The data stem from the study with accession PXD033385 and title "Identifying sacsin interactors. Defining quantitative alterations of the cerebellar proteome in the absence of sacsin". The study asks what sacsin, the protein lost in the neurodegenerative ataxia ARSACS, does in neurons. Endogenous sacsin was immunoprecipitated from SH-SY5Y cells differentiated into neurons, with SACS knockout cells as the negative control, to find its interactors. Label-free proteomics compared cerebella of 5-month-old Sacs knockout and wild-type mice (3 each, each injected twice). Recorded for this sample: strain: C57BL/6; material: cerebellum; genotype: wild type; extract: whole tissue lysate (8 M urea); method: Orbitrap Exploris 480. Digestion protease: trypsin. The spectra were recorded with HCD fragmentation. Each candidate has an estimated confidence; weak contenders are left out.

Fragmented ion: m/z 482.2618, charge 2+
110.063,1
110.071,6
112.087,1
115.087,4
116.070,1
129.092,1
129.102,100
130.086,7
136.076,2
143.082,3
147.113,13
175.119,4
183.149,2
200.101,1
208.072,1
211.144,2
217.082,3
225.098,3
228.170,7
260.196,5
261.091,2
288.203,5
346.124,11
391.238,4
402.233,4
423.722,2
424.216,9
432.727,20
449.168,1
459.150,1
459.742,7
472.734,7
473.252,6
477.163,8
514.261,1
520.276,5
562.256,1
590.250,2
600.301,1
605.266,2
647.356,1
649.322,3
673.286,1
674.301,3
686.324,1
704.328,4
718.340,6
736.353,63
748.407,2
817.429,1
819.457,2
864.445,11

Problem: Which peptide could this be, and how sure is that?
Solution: VKSEEMIK, 0.99

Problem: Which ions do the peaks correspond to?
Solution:
y1-H2O 129.10
y6 736.35
y7++ 432.73
y1 147.11
y7 864.45
SEE internal 346.12
y7-NH3++ 424.22
SEEM internal 477.16
y1-NH3 130.09
b2 228.17
y6-H2O 718.34
prec-H2O++ 473.25
y2 260.20
y4 520.28
y3 391.24
b6 704.33
y5 649.32
SE internal 217.08
b2-NH3 211.14
EM internal 261.09
y7-H2O++ 423.72
b6-H2O 686.32

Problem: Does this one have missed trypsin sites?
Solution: Yes: after K2 (1 in all).

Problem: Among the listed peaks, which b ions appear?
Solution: b2 and b6.

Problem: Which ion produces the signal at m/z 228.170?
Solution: The peak at m/z 228.170 comes from b2, that is, the first 2 residues (VK), charge 1+.

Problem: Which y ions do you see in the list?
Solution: y1, y2, y3, y4, y5, y6 and y7.